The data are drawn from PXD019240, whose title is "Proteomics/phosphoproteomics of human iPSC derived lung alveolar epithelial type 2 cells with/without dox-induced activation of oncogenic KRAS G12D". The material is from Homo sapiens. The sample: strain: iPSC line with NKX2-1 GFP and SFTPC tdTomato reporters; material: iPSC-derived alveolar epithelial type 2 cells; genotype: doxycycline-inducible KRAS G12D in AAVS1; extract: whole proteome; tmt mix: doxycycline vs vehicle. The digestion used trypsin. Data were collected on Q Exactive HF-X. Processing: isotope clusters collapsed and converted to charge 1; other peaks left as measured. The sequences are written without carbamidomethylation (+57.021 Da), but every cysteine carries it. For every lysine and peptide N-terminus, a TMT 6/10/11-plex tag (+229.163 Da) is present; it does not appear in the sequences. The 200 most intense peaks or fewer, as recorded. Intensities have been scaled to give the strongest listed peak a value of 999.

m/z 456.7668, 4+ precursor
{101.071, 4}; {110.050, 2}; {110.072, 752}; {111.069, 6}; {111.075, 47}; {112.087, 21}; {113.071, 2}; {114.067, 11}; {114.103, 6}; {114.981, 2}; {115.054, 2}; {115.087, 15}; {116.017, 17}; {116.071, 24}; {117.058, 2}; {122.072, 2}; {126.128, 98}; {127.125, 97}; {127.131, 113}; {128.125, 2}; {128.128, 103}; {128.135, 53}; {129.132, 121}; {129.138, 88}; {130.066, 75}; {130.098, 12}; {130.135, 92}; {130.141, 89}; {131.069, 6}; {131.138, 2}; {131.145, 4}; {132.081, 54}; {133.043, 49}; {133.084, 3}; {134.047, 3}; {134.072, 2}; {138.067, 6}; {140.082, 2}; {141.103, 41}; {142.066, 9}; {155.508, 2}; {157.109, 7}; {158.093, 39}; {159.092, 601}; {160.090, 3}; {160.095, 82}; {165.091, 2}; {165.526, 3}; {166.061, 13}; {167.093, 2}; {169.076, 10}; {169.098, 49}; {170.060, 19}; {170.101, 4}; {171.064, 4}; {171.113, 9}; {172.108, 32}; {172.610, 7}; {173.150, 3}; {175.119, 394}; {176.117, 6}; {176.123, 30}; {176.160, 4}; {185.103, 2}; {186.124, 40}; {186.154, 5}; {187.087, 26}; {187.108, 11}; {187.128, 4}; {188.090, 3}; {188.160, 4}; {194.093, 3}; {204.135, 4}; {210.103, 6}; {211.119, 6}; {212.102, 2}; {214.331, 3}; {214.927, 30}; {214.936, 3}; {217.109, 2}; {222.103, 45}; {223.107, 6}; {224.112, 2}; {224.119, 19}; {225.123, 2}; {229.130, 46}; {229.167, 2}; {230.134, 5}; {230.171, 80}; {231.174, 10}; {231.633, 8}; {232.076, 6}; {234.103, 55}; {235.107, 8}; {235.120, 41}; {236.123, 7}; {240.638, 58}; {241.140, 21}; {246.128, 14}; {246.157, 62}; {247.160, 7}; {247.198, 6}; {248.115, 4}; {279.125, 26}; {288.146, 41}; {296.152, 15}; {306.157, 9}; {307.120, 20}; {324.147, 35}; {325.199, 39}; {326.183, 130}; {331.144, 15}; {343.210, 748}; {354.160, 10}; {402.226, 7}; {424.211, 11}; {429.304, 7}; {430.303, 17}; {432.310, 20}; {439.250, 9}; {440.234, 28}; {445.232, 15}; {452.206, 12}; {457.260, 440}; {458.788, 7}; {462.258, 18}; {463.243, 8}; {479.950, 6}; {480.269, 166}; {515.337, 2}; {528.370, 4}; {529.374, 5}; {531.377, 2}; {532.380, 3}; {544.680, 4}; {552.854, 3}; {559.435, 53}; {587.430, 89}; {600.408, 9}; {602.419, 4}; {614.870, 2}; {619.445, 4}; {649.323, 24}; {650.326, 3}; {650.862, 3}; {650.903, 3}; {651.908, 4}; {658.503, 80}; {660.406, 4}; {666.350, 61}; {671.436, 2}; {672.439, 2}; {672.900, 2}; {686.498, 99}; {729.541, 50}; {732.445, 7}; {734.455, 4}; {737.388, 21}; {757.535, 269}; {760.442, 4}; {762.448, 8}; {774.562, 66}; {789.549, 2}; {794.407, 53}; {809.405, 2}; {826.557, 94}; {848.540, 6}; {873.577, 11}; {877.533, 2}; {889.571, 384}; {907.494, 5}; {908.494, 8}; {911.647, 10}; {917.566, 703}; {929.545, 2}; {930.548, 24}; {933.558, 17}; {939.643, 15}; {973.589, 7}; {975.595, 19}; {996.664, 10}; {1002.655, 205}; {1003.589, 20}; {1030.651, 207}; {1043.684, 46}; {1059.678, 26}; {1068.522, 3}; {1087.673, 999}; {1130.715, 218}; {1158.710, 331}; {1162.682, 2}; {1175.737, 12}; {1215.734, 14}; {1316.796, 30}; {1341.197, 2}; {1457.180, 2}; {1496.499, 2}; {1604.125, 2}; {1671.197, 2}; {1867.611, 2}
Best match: KVACIGAWHPAR [0.99]
Elemental formula: C77[13C]8H136N22[15N]2O18S | Calculated mass: 1823.0394 Da | Matched intensity: 82% | Backbone bonds with an ion: 11 of 11 | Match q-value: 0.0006 | Order not shown by the fragments: none
Annotated peaks:
ion	m/z
b(6)	1087.673
imm(H)	110.072
y(3)	343.210
b(4)	917.566
imm(W)	159.092
y(1)	175.119
a(4)	889.571
b(7)	1158.710
b(3)	757.535
a(7)	1130.715
b(5)	1030.651
a(5)	1002.655
y(4)	480.269
y(3)-NH3	326.183
reporter ion	129.132
reporter ion	127.131
reporter ion	128.128
b(2)	686.498
reporter ion	126.128
reporter ion	127.125
reporter ion	130.135
reporter ion	130.141
b(1)	587.430
reporter ion	129.138
imm(W) isotope	160.095
intact tag	230.171
a(2)	658.503
y(2)	246.157
y(5)	666.350
y(4)++	240.638
a(1)	559.435
reporter ion	128.135
y(7)	794.407
a(3)	729.541
PA internal	169.098
imm(C(cam))	133.043
imm(H) isotope	111.075
y(2)-NH3	229.130
HP internal	235.120
PA-CO internal	141.103
y(3)-H2O	325.199
y(1)-NH3	158.093
WH internal	324.147
y(3)++	172.108
y(1) isotope	176.123
a(6)	1059.678
y(5)-NH3	649.323
imm(R-NH3)	112.087
y(6)	737.388
y(4)++ isotope	241.140
y(4)-H2O	462.258
WH-CO internal	296.152
VAC internal	331.144
GAWH internal	452.206
intact tag isotope	231.174
VA internal	171.113
HPA internal	306.157
y(4)-NH3	463.243
y(1)-H2O	157.109
y(3)++ isotope	172.610
y(2) isotope	247.160
HP internal isotope	236.123
AC internal	232.076
y(8)	907.494
y(2)-NH3 isotope	230.134
reporter ion	131.145
PA internal isotope	170.101
imm(C(cam)) isotope	134.047
y(5)-NH3 isotope	650.326
b(8)++	672.900
reporter ion	131.138
reporter ion	128.125